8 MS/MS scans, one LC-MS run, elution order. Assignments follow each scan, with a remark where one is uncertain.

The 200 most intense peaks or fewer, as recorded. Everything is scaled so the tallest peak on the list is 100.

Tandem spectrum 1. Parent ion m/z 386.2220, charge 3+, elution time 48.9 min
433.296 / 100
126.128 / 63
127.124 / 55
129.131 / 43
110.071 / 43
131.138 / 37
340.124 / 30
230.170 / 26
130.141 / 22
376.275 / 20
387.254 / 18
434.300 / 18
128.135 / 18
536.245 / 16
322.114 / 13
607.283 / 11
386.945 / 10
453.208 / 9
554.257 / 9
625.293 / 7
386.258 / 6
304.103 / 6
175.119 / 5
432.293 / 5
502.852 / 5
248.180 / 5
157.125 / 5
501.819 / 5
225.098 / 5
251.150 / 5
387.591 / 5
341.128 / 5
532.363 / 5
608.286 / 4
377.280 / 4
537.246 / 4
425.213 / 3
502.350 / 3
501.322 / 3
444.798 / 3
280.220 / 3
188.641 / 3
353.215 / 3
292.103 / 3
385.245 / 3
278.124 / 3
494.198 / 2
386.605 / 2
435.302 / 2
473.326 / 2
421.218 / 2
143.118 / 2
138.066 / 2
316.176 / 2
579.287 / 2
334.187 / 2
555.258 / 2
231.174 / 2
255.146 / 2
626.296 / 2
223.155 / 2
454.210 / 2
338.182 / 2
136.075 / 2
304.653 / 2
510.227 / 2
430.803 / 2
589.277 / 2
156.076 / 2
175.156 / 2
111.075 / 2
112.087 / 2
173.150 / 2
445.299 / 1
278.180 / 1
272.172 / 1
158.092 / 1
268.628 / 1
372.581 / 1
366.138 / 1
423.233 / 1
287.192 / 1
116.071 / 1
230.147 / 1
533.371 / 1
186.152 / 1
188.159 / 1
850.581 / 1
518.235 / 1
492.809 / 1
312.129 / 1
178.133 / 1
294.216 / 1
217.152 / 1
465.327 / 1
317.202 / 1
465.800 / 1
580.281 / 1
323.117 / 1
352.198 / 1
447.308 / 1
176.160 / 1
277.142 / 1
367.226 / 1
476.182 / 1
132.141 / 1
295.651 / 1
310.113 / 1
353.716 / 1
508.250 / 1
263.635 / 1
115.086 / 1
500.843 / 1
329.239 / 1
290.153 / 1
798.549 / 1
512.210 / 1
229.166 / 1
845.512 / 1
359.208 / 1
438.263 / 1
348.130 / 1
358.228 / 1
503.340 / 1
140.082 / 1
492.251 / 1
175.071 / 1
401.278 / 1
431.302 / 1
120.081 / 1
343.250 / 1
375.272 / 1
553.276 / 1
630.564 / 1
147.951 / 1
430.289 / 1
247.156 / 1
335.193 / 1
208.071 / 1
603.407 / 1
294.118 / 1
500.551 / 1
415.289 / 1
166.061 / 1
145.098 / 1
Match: DSHLTAVGK(tmt) (confident, 99%)
Chemical formula: C47[13C]4H86N13[15N]O16 | Precursor error: -0.8 ppm | Species: Equus caballus
Identified fragments:
110.071 → imm. H
111.075 → imm. H iso1
126.128 → reporter
127.124 → reporter
128.135 → reporter
129.131 → reporter
130.141 → reporter
131.138 → reporter
132.141 → reporter iso1
175.071 → a2
188.641 → y1++
217.152 → y2++
223.155 → internal HL-CO
225.098 → internal SH
230.170 → whole tag
231.174 → whole tag iso1
251.150 → internal HL
268.628 → b5-H2O++
312.129 → a3
322.114 → b3-H2O
323.117 → b3-H2O iso1
334.187 → internal HLT-H2O
335.193 → internal HLT-H2O iso1
338.182 → internal SHL
340.124 → b3
341.128 → b3 iso1
352.198 → internal HLT
376.275 → y1
377.280 → y1 iso1
385.245 → internal LTAV
415.289 → y2-H2O
423.233 → internal HLTA
425.213 → a4
433.296 → y2
434.300 → y2 iso1
435.302 → y2 iso2
453.208 → b4
454.210 → b4 iso1
532.363 → y3
533.371 → y3 iso1
536.245 → b5-H2O
537.246 → b5-H2O iso1
554.257 → b5
555.258 → b5 iso1
603.407 → y4
607.283 → b6-H2O
608.286 → b6-H2O iso1
625.293 → b6
626.296 → b6 iso1

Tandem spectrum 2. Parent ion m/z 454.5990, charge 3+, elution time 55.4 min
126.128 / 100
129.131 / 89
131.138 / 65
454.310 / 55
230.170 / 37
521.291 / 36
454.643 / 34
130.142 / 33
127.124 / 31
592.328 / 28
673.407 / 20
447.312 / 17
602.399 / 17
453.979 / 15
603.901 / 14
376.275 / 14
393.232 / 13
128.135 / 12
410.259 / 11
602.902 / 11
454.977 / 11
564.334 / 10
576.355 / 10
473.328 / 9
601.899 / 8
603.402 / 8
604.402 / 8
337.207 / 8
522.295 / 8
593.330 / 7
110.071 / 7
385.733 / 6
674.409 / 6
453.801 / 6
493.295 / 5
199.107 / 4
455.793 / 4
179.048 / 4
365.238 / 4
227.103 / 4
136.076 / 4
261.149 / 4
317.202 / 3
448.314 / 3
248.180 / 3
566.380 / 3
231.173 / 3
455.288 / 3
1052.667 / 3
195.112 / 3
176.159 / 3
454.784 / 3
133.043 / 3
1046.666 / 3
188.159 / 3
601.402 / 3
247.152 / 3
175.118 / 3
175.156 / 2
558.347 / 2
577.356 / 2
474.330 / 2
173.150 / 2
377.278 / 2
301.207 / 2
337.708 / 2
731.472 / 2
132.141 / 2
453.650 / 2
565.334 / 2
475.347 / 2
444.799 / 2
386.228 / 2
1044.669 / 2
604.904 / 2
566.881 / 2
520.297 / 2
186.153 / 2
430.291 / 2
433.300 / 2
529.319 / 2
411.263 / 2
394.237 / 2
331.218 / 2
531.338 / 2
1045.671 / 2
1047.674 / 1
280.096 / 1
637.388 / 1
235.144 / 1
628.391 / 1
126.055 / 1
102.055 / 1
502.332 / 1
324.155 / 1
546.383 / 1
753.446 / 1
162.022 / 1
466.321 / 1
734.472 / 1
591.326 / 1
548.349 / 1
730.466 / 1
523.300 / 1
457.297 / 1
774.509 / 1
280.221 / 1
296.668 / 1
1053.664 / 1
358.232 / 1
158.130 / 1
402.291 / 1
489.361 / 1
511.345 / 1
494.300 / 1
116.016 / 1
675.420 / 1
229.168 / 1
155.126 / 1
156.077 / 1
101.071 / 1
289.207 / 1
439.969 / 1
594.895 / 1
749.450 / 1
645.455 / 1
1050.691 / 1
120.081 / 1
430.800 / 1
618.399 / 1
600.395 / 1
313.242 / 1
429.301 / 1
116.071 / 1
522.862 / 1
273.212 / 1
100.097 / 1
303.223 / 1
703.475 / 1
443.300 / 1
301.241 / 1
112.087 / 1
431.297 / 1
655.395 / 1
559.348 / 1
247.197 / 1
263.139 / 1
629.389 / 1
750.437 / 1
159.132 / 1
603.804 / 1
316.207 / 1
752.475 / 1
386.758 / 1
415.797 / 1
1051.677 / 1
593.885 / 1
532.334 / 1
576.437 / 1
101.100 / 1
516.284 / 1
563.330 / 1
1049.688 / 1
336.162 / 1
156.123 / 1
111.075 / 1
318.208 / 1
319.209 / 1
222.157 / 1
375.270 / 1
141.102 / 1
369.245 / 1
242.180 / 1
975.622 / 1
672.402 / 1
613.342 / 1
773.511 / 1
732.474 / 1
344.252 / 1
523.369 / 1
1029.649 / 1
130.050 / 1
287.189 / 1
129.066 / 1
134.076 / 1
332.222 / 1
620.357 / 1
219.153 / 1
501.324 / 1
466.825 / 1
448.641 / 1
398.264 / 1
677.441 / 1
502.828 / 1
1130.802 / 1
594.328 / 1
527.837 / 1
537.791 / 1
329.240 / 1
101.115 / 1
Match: (tmt)-YQAPPEAK(tmt) (confident, 99%)
Chemical formula: C57[13C]8H102N12[15N]2O17 | Precursor error: -0.3 ppm | Species: Equus caballus
Identified fragments:
101.071 → imm. Q
102.055 → imm. E
126.128 → reporter
127.124 → reporter
128.135 → reporter
129.131 → reporter
130.142 → reporter
131.138 → reporter
132.141 → reporter iso1
136.076 → imm. Y
195.112 → internal PP
199.107 → internal PE-CO
227.103 → internal PE
230.170 → whole tag
231.173 → whole tag iso1
324.155 → internal PPE
337.207 → y4++
337.708 → y4++ iso1
365.238 → a1
376.275 → y1
377.278 → y1 iso1
385.733 → y5++
393.232 → b1
394.237 → b1 iso1
429.301 → y2-H2O
447.312 → y2
448.314 → y2 iso1
493.295 → a2
494.300 → a2 iso1
521.291 → b2
522.295 → b2 iso1
523.300 → b2 iso2
558.347 → y3-H2O
559.348 → y3-H2O iso1
564.334 → a3
565.334 → a3 iso1
576.355 → y3
577.356 → y3 iso1
592.328 → b3
593.330 → b3 iso1
594.328 → b3 iso2
655.395 → y4-H2O
673.407 → y4
674.409 → y4 iso1

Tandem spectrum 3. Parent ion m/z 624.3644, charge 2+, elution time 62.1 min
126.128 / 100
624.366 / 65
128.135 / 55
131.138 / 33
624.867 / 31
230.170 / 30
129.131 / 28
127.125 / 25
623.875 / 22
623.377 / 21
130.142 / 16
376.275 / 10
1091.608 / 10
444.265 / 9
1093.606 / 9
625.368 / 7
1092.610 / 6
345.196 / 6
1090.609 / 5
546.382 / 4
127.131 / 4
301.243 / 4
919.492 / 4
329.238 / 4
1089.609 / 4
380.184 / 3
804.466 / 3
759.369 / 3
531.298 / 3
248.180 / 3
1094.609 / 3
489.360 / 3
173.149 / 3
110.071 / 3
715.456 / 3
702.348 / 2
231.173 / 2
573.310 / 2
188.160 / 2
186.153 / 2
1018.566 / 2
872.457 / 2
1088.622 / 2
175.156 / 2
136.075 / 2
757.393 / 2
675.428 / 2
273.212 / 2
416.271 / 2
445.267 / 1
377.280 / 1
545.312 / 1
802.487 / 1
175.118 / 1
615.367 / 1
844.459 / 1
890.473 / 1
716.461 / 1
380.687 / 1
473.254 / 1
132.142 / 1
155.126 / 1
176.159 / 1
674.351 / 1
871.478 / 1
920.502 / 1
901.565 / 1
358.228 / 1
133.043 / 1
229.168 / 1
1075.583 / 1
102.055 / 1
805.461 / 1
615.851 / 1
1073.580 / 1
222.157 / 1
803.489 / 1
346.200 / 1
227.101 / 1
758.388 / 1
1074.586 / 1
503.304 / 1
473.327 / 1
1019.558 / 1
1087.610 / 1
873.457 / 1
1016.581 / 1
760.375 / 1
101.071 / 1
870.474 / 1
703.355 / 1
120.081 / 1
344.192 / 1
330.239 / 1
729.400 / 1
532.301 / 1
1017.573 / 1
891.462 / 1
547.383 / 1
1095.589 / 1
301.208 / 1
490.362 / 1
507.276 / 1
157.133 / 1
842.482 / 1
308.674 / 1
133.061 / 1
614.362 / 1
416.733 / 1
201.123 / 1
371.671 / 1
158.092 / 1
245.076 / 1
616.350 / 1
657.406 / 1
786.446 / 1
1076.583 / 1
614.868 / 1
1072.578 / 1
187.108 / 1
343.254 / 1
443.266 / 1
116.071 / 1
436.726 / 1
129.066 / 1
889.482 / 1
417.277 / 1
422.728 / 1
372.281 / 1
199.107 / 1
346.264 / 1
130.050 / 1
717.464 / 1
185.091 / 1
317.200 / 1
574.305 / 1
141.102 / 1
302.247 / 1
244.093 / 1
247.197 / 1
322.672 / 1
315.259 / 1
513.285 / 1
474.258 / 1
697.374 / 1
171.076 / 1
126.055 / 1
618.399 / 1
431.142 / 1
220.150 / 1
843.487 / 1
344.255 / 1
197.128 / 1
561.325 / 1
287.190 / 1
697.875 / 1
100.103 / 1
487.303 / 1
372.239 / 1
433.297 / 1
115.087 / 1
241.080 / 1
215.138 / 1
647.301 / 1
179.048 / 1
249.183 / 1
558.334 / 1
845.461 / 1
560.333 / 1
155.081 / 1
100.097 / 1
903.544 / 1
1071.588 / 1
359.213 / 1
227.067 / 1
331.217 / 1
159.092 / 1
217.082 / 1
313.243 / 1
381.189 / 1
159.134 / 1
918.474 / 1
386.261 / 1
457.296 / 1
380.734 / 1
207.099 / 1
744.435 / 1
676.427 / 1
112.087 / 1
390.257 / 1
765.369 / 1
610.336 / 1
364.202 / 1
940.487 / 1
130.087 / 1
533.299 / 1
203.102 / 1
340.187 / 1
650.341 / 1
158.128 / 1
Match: (tmt)-VDEEGLK(tmt) (confident, 99%)
Chemical formula: C49[13C]8H96N10[15N]2O18 | Precursor error: -2.6 ppm
Identified fragments:
102.055 → imm. E
126.128 → reporter
127.125 → reporter
127.131 → reporter
128.135 → reporter
129.131 → reporter
130.142 → reporter
131.138 → reporter
132.142 → reporter iso1
230.170 → whole tag
231.173 → whole tag iso1
301.243 → a1
302.247 → a1 iso1
329.238 → b1
330.239 → b1 iso1
376.275 → y1
377.280 → y1 iso1
416.271 → a2
417.277 → a2 iso1
431.142 → internal DEEG
444.265 → b2
445.267 → b2 iso1
489.360 → y2
490.362 → y2 iso1
545.312 → a3
546.382 → y3
547.383 → y3 iso1
573.310 → b3
615.367 → parent-H2O++
615.851 → parent-NH3++
616.350 → parent-NH3++ iso1
624.366 → parent++
624.867 → parent++ iso1
625.368 → parent++ iso2
657.406 → y4-H2O
674.351 → a4
675.428 → y4
676.427 → y4 iso1
702.348 → b4
703.355 → b4 iso1
759.369 → b5
760.375 → b5 iso1
786.446 → y5-H2O
804.466 → y5
844.459 → a6
845.461 → a6 iso1
872.457 → b6
873.457 → b6 iso1
919.492 → y6
920.502 → y6 iso1

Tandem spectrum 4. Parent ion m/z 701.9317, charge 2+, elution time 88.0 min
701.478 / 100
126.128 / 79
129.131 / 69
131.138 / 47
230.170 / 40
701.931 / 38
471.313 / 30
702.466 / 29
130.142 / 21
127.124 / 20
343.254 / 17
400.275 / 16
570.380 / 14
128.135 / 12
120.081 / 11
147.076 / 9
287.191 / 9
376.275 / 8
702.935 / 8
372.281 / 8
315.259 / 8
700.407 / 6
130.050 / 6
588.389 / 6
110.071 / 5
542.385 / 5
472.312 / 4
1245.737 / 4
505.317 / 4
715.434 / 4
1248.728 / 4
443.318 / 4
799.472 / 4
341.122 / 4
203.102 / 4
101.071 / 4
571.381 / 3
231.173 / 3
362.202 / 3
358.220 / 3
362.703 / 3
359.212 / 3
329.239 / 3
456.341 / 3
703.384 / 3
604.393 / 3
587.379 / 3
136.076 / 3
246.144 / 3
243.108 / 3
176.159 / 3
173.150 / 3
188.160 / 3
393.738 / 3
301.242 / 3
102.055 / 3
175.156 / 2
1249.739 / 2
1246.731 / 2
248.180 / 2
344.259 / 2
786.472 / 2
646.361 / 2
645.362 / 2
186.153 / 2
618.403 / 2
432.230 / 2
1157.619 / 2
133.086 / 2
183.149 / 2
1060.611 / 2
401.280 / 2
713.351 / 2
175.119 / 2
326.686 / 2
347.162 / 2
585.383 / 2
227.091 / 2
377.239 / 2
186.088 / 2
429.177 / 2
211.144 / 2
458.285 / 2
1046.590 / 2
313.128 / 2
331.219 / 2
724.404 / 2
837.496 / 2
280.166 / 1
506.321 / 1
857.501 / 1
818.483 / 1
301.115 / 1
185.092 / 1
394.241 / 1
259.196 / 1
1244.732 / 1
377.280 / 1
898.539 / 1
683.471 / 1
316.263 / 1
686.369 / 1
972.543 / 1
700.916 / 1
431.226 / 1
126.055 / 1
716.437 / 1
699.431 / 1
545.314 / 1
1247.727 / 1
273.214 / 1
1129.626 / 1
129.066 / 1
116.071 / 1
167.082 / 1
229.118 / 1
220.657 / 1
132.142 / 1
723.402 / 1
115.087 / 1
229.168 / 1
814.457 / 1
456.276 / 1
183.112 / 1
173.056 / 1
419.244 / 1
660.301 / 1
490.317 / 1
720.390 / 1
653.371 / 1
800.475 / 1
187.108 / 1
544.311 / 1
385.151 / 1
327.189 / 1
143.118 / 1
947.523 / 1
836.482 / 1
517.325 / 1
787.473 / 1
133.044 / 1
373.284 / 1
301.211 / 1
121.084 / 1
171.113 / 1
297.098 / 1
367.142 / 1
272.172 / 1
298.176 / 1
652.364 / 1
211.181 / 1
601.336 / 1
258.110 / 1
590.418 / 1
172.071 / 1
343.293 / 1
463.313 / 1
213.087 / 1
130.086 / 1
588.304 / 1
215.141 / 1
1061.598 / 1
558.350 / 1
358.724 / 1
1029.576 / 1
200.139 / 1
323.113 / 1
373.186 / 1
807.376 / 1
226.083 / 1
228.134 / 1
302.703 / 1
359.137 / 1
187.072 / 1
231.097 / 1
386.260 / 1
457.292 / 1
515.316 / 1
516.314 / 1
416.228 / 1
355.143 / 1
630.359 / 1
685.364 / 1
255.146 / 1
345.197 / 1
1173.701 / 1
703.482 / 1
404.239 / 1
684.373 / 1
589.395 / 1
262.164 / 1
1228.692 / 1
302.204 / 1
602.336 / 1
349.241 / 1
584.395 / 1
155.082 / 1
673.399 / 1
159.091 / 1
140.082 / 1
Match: (tmt)-LLEDVVEK(tmt) (tentative, 55%)
Identified fragments:
102.055 → imm. E
126.128 → reporter
127.124 → reporter
128.135 → reporter
129.131 → reporter
130.142 → reporter
131.138 → reporter
132.142 → reporter iso1
230.170 → whole tag
231.173 → whole tag iso1
315.259 → a1
316.263 → a1 iso1
343.254 → b1
344.259 → b1 iso1
376.275 → y1
377.280 → y1 iso1
456.341 → b2
505.317 → y2
506.321 → y2 iso1
585.383 → b3
604.393 → y3
701.931 → parent++
799.472 → b5
800.475 → b5 iso1
818.483 → y5
898.539 → b6
947.523 → y6
1060.611 → y7

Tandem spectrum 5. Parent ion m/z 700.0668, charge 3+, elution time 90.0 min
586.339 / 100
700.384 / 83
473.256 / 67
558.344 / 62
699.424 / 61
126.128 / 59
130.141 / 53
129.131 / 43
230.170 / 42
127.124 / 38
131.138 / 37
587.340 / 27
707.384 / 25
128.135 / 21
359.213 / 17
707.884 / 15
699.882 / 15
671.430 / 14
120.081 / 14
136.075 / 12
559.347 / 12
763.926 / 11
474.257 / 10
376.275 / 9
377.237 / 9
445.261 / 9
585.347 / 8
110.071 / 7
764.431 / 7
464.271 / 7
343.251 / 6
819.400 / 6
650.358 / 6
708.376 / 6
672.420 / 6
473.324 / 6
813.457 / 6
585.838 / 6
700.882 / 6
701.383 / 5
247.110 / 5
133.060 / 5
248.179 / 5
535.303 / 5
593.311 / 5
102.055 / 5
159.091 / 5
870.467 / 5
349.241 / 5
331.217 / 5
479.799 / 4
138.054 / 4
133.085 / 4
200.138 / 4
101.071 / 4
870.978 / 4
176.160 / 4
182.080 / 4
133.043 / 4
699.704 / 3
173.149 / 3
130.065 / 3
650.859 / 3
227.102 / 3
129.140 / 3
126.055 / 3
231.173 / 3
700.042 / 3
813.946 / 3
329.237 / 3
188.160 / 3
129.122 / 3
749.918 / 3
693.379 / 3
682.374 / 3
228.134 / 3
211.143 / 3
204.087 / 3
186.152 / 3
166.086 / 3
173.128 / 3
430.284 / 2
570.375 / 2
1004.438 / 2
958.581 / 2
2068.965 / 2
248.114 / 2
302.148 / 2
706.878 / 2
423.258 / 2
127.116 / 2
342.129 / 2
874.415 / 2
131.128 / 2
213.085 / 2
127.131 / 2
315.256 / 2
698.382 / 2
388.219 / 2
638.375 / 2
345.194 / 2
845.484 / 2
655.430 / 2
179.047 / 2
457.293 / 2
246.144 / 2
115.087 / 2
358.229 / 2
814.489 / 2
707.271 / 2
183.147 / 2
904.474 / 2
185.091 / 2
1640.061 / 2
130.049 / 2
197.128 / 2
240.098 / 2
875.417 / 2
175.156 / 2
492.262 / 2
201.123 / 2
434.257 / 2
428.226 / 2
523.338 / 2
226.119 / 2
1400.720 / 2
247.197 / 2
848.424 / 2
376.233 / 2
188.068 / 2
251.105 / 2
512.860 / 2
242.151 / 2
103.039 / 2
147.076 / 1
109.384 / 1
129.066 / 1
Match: (tmt)-EK(tmt)EIPDENIVNIIN (fairly confident, 90%)
Chemical formula: C87[13C]8H158N20[15N]2O30 | Precursor error: +3.0 ppm | Species: Equus caballus
Identified fragments:
102.055 → imm. E
126.128 → reporter
127.124 → reporter
127.131 → reporter
128.135 → reporter
129.131 → reporter
129.140 → reporter
130.141 → reporter
131.138 → reporter
133.060 → y1
228.134 → y2-H2O
230.170 → whole tag
231.173 → whole tag iso1
246.144 → y2
331.217 → a1
359.213 → b1
423.258 → b3++
479.799 → b4++
585.838 → b6++
650.358 → b7++
650.859 → b7++ iso1
698.382 → b8-H2O++
707.384 → b8++
707.884 → b8++ iso1
763.926 → b9++
764.431 → b9++ iso1
813.457 → b10++
870.467 → b11++
958.581 → b4

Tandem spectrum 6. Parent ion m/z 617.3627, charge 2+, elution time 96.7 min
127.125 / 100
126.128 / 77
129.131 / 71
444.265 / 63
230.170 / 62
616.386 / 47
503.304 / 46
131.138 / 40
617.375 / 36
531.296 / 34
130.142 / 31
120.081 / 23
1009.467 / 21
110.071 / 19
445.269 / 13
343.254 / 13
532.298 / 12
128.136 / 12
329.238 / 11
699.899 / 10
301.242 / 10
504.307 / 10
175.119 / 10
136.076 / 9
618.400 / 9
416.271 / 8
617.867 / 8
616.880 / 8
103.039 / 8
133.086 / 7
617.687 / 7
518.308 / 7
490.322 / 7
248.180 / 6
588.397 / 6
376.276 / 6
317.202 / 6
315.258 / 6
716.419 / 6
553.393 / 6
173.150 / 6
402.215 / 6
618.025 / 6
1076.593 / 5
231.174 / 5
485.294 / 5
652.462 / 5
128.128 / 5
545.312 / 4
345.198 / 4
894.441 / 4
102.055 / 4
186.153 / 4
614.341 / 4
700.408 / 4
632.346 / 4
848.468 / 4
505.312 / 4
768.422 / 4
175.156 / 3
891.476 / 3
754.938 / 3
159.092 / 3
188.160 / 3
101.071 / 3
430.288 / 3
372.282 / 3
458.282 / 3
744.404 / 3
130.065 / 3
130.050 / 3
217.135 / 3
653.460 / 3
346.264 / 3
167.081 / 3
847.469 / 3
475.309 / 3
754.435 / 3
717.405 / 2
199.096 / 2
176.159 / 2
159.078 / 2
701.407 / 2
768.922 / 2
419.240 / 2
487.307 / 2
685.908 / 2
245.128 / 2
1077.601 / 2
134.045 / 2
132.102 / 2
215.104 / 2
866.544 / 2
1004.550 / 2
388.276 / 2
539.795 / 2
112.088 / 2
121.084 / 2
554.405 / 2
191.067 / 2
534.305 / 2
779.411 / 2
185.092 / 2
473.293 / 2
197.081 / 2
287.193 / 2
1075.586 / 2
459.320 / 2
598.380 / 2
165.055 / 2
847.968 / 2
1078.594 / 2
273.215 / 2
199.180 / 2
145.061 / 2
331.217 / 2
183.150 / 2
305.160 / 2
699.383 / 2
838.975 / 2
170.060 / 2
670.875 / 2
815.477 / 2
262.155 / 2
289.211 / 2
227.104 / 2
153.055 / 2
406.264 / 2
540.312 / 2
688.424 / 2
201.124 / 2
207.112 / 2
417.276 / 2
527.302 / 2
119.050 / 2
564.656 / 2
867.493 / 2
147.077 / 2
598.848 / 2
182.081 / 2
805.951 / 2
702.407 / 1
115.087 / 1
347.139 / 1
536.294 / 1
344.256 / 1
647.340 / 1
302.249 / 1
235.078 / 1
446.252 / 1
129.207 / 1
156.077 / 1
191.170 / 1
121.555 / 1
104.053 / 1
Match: (tmt)-LFPEVPFR (leaning, 65%)
Identified fragments:
102.055 → imm. E
112.088 → imm. R-NH3
120.081 → imm. F
121.084 → imm. F iso1
126.128 → reporter
127.125 → reporter
128.128 → reporter
128.136 → reporter
129.131 → reporter
130.142 → reporter
131.138 → reporter
175.119 → y1
230.170 → whole tag
231.174 → whole tag iso1
305.160 → y2-NH3
315.258 → a1
343.254 → b1
344.256 → b1 iso1
402.215 → y3-NH3
419.240 → y3
490.322 → b2
518.308 → y4
688.424 → a4
716.419 → b4
744.404 → y6
891.476 → y7

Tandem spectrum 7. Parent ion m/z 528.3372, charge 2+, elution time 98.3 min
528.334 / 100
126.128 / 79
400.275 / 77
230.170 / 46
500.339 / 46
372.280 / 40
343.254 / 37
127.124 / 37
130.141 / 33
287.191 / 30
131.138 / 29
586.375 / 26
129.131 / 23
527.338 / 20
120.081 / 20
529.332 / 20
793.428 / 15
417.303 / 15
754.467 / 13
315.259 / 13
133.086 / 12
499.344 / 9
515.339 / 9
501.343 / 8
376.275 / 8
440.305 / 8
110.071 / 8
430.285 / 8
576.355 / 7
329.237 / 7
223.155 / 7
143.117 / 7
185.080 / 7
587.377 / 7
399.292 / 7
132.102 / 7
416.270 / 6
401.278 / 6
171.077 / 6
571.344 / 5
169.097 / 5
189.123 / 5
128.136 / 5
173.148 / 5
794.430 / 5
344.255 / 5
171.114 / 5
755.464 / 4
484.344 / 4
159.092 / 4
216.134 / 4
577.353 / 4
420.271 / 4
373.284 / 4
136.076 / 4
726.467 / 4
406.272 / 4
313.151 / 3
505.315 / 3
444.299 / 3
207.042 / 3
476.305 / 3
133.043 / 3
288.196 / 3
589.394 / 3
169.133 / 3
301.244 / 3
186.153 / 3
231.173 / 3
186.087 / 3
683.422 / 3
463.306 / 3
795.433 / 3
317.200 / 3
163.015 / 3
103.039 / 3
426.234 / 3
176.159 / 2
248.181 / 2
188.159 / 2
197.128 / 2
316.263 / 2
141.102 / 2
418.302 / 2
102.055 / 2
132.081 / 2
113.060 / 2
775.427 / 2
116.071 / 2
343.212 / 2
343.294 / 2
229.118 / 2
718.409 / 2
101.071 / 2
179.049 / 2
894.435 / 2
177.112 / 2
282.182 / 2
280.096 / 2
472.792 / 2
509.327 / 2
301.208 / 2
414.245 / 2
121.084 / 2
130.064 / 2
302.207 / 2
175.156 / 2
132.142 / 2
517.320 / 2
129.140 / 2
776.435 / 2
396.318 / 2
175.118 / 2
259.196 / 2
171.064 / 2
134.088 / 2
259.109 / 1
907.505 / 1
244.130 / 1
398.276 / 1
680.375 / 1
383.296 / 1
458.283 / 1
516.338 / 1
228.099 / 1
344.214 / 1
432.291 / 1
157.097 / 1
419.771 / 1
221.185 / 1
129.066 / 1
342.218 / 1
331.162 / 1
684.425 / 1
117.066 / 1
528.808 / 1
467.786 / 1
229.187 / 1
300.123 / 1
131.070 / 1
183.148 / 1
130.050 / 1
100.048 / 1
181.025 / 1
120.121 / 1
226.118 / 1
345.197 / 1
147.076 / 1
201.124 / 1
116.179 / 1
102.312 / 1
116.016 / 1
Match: (tmt)-VSVAPALGL (fairly confident, 90%)
Chemical formula: C46[13C]4H87N10[15N]O13 | Precursor error: +0.9 ppm | Species: Equus caballus
Identified fragments:
126.128 → reporter
127.124 → reporter
128.136 → reporter
129.131 → reporter
129.140 → reporter
130.141 → reporter
131.138 → reporter
132.102 → y1
132.142 → reporter iso1
171.114 → y2-H2O
189.123 → y2
230.170 → whole tag
231.173 → whole tag iso1
301.244 → a1
302.207 → y3
329.237 → b1
416.270 → b2
515.339 → b3
516.338 → b3 iso1
528.334 → parent++
586.375 → b4
587.377 → b4 iso1
683.422 → b5
684.425 → b5 iso1
726.467 → a6
754.467 → b6
755.464 → b6 iso1

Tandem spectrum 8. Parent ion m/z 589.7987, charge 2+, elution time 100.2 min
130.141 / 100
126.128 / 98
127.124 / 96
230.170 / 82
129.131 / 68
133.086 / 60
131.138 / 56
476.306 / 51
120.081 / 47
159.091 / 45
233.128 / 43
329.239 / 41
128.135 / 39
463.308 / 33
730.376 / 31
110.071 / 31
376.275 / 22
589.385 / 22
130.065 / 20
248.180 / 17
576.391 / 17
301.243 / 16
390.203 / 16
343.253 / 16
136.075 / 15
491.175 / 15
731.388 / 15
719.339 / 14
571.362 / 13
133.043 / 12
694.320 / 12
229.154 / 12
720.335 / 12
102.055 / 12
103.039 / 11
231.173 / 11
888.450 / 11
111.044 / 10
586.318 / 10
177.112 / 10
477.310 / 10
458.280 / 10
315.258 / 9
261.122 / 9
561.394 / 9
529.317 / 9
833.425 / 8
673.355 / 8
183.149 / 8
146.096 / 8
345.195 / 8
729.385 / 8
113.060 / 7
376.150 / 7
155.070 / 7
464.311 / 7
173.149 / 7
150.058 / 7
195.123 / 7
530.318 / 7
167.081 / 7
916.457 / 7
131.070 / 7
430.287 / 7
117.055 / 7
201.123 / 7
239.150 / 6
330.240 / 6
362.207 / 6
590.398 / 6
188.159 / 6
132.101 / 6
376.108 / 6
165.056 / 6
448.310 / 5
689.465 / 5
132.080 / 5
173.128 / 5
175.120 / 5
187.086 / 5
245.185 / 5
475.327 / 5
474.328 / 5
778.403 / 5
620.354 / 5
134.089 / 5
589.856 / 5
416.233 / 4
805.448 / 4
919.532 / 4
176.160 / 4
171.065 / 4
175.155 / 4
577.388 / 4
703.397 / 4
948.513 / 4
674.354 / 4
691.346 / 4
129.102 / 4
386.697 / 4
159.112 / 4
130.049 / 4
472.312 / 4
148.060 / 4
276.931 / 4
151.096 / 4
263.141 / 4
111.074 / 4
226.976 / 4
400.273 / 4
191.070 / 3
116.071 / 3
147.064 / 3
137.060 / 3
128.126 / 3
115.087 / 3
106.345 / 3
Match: (tmt)-C(cam)PVSGWIM (leaning, 70%)
Identified fragments:
126.128 → reporter
127.124 → reporter
128.126 → reporter
128.135 → reporter
129.131 → reporter
130.141 → reporter
131.138 → reporter
133.043 → imm. C(cam)
150.058 → y1
159.091 → imm. W
230.170 → whole tag
231.173 → whole tag iso1
263.141 → y2
362.207 → a1
390.203 → b1
586.318 → b3
673.355 → b4
674.354 → b4 iso1
730.376 → b5
916.457 → b6

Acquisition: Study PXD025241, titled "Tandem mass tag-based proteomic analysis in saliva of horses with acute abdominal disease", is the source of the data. The sample was obtained from Equus caballus. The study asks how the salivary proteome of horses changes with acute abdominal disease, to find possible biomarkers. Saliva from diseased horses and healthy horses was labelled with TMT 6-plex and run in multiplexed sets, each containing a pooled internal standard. Digestion was done with trypsin. Source instrument: Q Exactive Plus.